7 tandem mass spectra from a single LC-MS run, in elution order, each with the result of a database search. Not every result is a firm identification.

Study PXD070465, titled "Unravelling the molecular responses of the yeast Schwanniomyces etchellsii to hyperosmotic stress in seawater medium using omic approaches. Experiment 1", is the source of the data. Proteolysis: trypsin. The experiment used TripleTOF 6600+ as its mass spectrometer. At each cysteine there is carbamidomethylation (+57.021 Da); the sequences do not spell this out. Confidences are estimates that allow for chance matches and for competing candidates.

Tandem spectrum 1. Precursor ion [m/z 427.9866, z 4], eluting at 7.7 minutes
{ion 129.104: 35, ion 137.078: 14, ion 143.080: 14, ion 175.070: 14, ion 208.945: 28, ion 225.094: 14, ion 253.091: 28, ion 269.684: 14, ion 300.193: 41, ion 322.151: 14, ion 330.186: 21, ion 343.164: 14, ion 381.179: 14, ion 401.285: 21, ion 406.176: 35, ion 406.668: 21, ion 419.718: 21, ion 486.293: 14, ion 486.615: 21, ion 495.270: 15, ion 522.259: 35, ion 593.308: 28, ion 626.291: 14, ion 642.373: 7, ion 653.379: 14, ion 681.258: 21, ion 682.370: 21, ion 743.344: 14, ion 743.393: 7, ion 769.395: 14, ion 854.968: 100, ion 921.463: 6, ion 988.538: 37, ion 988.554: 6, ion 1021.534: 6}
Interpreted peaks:
401.285  y3
653.379  y5
988.538  y8
330.186  y8^3
486.293  y13^3
253.091  b2
522.259  b5
593.308  b6
642.373  y11-17^2
225.094  a2
854.968  precursor^2
Putative peptide: DHGVLAKPTHDHIIR
Estimated probability: 90%
Precursor neutral mass: 1707.917 Da; Stretches of unproven order: D1-H2, G3-L5, P8-H10, D11-H12, I13-R15

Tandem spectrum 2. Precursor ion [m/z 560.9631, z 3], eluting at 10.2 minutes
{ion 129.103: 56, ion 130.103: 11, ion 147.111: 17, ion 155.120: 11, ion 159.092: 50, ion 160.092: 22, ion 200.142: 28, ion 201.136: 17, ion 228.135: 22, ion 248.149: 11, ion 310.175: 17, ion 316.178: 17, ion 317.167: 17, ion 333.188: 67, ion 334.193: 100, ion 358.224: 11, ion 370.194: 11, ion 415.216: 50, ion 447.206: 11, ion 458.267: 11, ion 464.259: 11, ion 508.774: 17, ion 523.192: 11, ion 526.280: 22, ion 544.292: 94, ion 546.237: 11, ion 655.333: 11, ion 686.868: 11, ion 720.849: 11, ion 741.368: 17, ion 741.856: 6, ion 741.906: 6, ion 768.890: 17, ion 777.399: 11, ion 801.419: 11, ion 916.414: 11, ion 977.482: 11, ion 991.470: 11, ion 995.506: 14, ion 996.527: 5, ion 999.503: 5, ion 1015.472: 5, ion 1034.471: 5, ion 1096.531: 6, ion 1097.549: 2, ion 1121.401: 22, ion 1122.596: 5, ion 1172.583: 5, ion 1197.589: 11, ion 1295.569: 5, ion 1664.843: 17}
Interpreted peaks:
147.111  y1
310.175  y2
995.506  y8
1096.531  y9
1197.589  y10
741.368  y13^2
200.142  b2
801.419  b8
916.414  b9
129.103  y1-18
977.482  y8-18
Putative peptide: KAGLNTTDDVKVEYK
Estimated probability: 90%
Precursor neutral mass: 1679.867 Da; Stretches of unproven order: K1-A2, G3-N5, V10-E13

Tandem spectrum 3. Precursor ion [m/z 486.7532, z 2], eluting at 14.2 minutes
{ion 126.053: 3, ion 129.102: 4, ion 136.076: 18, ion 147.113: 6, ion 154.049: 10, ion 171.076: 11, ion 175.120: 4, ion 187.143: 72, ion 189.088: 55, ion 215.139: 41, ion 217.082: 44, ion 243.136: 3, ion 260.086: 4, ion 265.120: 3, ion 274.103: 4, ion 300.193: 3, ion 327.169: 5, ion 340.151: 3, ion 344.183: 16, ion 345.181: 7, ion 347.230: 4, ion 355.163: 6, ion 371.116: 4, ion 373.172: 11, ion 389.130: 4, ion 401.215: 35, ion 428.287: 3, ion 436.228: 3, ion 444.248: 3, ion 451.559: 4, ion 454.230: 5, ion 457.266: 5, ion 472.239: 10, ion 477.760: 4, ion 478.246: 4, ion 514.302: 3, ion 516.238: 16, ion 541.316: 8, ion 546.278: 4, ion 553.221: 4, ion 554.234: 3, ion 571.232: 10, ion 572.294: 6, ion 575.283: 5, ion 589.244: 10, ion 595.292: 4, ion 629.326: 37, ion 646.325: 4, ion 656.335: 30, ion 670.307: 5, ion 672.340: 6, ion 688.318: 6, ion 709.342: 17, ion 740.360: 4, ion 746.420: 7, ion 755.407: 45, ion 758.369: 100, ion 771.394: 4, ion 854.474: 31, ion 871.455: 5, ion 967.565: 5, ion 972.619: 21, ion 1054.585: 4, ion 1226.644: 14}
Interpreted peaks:
175.120  y1
401.215  y3
516.238  y4
629.326  y5
758.369  y6
871.455  y7
436.228  y7^2
215.139  b2
344.183  b3
457.266  b4
572.294  b5
740.360  y6-18
187.143  a2
478.246  precursor-17^2
243.136  int LE
Putative peptide: TLELDPER
Estimated probability: 99%
Precursor neutral mass: 971.492 Da; Stretches of unproven order: P6-E7

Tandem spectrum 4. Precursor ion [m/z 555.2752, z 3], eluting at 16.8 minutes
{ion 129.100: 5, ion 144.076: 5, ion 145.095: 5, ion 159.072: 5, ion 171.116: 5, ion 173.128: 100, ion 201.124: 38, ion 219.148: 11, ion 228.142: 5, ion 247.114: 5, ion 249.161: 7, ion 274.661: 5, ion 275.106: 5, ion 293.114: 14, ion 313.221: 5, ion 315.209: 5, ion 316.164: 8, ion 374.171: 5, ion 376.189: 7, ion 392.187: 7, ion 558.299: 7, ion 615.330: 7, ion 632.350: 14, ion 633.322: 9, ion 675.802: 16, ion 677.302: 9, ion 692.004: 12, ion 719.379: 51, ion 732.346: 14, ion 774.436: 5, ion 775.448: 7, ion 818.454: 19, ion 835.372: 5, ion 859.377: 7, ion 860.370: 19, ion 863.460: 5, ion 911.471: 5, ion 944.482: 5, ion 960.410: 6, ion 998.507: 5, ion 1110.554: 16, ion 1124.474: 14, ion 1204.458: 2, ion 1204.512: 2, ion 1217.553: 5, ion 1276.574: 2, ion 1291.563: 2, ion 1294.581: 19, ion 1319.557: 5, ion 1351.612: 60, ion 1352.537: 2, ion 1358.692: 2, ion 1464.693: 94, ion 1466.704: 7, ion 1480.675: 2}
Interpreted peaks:
859.377  y8
960.410  y9
675.802  y13^2
732.346  y14^2
201.124  b2
1276.574  y12-17
173.128  a2
Putative peptide: SIIGGLYTHCGEGATK
Estimated probability: 90%
Precursor neutral mass: 1662.804 Da; Stretches of unproven order: S1-I2, G4-Y7, H9-K16

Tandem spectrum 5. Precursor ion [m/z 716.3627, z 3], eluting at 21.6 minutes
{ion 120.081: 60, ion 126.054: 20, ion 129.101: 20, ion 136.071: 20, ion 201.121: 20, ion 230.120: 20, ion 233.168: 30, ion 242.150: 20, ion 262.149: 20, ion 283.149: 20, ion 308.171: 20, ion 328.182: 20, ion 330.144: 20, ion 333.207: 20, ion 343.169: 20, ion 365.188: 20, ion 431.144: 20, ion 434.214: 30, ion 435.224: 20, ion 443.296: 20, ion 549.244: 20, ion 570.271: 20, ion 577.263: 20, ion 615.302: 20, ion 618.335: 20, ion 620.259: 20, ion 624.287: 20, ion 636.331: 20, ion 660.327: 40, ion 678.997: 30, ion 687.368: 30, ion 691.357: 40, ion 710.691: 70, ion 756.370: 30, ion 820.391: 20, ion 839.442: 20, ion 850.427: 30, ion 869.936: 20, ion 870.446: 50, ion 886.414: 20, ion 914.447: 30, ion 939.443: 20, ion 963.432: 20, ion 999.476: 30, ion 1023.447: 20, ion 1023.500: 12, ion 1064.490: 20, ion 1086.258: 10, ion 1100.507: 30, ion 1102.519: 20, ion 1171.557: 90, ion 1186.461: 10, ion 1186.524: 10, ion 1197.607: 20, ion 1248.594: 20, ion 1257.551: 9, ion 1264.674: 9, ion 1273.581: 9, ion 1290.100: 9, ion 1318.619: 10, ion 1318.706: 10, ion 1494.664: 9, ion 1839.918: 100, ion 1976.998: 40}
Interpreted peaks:
756.370  y12^2
820.391  y13^2
869.936  y14^2
1839.918  y15
1976.998  y16
308.171  b3
1248.594  y10-17
618.335  b6-18
615.302  b11-18^2
710.691  precursor-17^3
120.081  immonium F
Putative peptide: LGHTVQFVSDYDRHLFGR
Estimated probability: 90%
Precursor neutral mass: 2146.066 Da; Stretches of unproven order: L1-G2, F7-R18

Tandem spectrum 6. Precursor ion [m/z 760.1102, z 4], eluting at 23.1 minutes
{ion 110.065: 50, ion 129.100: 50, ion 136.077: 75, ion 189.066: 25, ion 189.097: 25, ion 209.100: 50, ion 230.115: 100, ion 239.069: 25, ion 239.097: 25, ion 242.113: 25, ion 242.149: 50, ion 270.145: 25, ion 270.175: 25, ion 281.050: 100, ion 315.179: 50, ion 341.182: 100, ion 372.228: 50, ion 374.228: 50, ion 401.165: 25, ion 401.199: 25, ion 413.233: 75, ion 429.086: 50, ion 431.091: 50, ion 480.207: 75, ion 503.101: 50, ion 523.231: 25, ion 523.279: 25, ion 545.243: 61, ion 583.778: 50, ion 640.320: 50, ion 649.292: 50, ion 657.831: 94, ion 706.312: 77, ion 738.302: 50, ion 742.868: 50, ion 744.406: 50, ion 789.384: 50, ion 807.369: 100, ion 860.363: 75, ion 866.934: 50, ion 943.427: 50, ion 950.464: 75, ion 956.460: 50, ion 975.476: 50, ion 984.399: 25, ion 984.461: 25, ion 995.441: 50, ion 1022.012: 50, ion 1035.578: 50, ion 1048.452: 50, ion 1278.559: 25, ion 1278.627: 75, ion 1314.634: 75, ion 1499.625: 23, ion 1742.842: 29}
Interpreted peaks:
372.228  y4
1314.634  y12
657.831  y12^2
742.868  y14^2
1742.842  y16
1022.012  y19^2
706.312  b6
807.369  b7
995.441  b9
640.320  y7-17
956.460  y9-18
1048.452  b10-18
1278.559  b12-17
341.182  int PDK
Putative peptide: FDKDAETSTATQEEGIPDKWMGLDAGPK
Estimated probability: 60%
Alternative assignments: another sequence or form - 40%
Precursor neutral mass: 3036.412 Da

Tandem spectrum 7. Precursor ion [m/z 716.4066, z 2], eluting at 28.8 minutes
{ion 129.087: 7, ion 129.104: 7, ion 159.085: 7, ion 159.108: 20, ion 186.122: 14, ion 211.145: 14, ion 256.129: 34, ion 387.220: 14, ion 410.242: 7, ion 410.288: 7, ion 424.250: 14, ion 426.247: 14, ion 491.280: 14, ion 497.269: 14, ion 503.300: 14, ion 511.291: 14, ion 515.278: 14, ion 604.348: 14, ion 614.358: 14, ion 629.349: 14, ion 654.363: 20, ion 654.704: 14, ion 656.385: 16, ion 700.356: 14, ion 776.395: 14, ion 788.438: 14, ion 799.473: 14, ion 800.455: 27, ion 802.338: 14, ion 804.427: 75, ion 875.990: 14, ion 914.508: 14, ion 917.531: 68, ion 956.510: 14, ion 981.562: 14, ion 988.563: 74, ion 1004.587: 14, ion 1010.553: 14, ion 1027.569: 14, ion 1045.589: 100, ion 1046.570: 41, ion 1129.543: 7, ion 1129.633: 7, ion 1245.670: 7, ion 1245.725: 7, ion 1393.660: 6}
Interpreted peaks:
491.280  y5
917.531  y9
988.563  y10
1045.589  y11
1245.725  y13
387.220  b4
515.278  b6
1027.569  y11-18
614.358  y13-18^2
256.129  b3-18
497.269  b6-18
1010.553  b11-18
Putative peptide: VSSIGALAEISSGLK
Estimated probability: 90%
Precursor neutral mass: 1430.799 Da; Stretches of unproven order: V1-S2, S3-I4, L7-I10, S11-K15